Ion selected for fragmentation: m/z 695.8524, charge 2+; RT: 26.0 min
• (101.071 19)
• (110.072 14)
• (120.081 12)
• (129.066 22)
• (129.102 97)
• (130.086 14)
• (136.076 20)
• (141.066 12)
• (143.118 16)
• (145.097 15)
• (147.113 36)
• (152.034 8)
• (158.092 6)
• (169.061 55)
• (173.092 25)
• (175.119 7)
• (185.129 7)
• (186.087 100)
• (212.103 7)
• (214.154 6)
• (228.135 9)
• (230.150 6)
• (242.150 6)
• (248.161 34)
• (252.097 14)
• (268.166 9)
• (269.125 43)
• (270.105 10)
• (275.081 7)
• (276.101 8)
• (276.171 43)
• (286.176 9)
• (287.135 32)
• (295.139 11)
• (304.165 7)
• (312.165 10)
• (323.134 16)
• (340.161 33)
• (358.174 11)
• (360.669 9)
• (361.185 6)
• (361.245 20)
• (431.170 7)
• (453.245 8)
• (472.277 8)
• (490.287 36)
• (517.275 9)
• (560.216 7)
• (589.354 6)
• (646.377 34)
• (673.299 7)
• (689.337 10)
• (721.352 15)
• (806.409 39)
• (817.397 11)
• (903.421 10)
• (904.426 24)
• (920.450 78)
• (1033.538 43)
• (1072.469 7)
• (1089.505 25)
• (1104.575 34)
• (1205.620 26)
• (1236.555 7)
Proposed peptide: GQTALNC(cam)GVELTK, 99%
Elemental formula: C57H99N17O21S
Theoretical neutral mass: 1389.6922 Da
Cleavages seen: 11 of 12
Protein: Multifunctional protein CAD (CAD, P27708)
Location: 478-490
Species: Homo sapiens
Measured neutral mass: 1389.690 Da
Peptide ends: one end was not made by the enzyme
Ions assigned:
147.113 → y1
248.161 → y2
361.245 → y3
490.287 → y4
589.354 → y5
646.377 → y6
806.409 → y7
920.450 → y8
1033.538 → y9
517.275 → y9(2+)
1104.575 → y10
1205.620 → y11
186.087 → b2
287.135 → b3
358.174 → b4
129.102 → y1-18
130.086 → y1-17
230.150 → y2-18
472.277 → y4-18
903.421 → y8-17
169.061 → b2-17
269.125 → b3-18
270.105 → b3-17
340.161 → b4-18
453.245 → b5-18
158.092 → a2
145.097 → internal-TA-28
173.092 → internal-TA
185.129 → internal-AL
228.135 → internal-LN
268.166 → internal-TAL-18
275.081 → internal-NC(cam)
286.176 → internal-TAL
431.170 → internal-NC(cam)GV
101.071 → immonium Q

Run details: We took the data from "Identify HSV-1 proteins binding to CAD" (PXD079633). The sample was prepared from Homo sapiens. Sample details: strain: HEK293T; material: cell lysate; genotype: overexpression of Flag-tagged CAD; treatment: HSV-1 infection. The proteins underwent trypsin digestion. For these measurements the instrument was Q Exactive and fragmentation was done by HCD.